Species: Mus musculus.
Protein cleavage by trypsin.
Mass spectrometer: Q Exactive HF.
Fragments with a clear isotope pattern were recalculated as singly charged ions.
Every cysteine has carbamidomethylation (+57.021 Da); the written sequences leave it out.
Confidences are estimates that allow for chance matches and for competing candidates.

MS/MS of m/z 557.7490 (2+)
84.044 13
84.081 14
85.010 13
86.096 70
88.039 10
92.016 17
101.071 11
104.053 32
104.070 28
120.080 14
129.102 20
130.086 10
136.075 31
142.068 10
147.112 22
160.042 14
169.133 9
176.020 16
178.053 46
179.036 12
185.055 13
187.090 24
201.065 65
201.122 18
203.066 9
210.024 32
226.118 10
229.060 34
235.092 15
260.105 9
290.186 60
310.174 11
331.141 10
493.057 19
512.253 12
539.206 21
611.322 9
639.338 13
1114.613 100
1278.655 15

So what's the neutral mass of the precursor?
Taking the proton mass 1.00728 off the m/z and then multiplying by 2 gives 1113.483 Da.

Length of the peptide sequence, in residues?
9 amino acid residues.

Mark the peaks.
- y_1 +K, 147.112
- y_2 +Y, 310.174
- y_4 +AM, 512.253
- y_5 +V, 611.322
- y_1-H2O, 129.102
- y_1-NH3, 130.086
- a_1, 88.039
- a_2, 203.066
- int. CVA, 331.141
- imm K-NH3, 84.081
- imm L/I, 86.096
- imm M, 104.053
- imm Y, 136.075

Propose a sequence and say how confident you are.
1) DDLCVAMYK [very strong]

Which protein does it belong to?
Disintegrin and metalloproteinase domain-containing protein 5 (Adam5, Q3TTE0), residues 567 to 575.